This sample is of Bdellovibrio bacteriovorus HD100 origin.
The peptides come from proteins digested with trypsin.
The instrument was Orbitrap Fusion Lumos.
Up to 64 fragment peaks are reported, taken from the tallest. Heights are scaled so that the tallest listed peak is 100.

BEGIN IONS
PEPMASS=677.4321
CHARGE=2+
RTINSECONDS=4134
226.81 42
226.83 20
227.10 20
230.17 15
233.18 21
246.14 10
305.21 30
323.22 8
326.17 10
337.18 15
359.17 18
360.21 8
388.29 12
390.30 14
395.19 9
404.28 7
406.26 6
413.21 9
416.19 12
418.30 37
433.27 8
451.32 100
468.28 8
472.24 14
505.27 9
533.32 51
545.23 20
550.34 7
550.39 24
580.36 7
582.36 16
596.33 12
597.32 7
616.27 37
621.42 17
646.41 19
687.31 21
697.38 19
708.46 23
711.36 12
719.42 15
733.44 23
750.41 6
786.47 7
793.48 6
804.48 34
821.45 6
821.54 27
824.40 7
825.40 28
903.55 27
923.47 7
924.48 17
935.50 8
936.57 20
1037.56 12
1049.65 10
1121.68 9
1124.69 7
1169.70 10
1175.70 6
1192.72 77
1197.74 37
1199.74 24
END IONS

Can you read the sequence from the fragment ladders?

The precursor sits at m/z 677.4321 with charge 2+, so the neutral mass is 1352.850 Da.

y series | from C-terminus | start H2O + H+ (19.018):
y1 451.32: +432.30 = K(+304.21)
y2 550.39: +99.07 = V
y3 621.42: +71.03 = A
y4 708.46: +87.04 = S
y5 821.54: +113.08 = L/I
y6 936.57: +115.03 = D
From the last y ion to the whole peptide (MH+): 417.29 = L/I with the terminal +304.21

Reading from the N-terminal end, the b series starts at a proton (1.007):
b1 418.30: +417.29 = L/I with the terminal +304.21
b2 533.32: +115.02 = D
b3 646.41: +113.09 = L/I
b4 733.44: +87.03 = S
b5 804.48: +71.04 = A
b6 903.55: +99.07 = V
From the final b ion to the whole peptide (MH+ minus water): 432.30 = K(+304.21)

[+304.2071]-IDLSAVK[+304.2071] matches; calculated mass 1352.852 Da. Note that the steps do not separate L from I.

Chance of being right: 99%
Peak labels:
- y1, 451.32
- y2, 550.39
- y3, 621.42
- y4, 708.46
- y5, 821.54
- y6, 936.57
- b1, 418.30
- b2, 533.32
- b3, 646.41
- b4, 733.44
- b5, 804.48
- b6, 903.55
- b5-H2O, 786.47
- a1, 390.30
- whole tag, 305.21
Another precursor seems to contribute: [+304.2071]-YENNVLYIHMK[+304.2071] [z=3] - y2 582.36, b2 597.32, b3 711.36, y3 719.42, b4 825.40, b5 924.48, b6 1037.56